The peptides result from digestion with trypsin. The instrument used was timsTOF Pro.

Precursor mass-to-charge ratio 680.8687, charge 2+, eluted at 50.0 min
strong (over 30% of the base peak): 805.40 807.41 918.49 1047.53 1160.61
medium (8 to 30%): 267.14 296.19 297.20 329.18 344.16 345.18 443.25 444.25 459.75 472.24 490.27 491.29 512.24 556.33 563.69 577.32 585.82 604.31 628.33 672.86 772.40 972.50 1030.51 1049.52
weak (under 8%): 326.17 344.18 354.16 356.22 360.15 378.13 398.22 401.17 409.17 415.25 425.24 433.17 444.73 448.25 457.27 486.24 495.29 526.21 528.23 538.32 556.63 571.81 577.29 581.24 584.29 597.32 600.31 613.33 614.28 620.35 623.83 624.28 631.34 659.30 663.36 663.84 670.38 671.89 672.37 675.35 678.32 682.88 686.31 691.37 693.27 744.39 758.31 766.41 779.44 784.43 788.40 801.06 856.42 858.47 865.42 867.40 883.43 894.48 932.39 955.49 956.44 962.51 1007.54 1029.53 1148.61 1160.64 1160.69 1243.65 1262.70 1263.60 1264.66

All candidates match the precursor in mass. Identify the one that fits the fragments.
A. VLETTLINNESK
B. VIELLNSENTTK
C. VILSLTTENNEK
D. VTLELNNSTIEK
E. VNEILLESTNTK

Candidate D, VTLELNNSTIEK.

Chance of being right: 99%
Ions assigned:
296.19: b3-H2O
326.17: internal TLE-H2O
344.18: internal TLE
356.22: internal LEL
415.25: a4
425.24: b4-H2O
443.25: b4
457.27: internal TLEL
459.75: y8++
538.32: b5-H2O
556.33: b5
571.81: y10-H2O++
577.32: y5
631.34: y11++
670.38: b6
672.37: precursor-NH3++
691.37: y6
766.41: b7-H2O
784.43: b7
805.40: y7
918.49: y8
955.49: b9-NH3
972.50: b9
1029.53: y9-H2O
1030.51: y9-NH3
1047.53: y9
1160.61: y10
1243.65: y11-H2O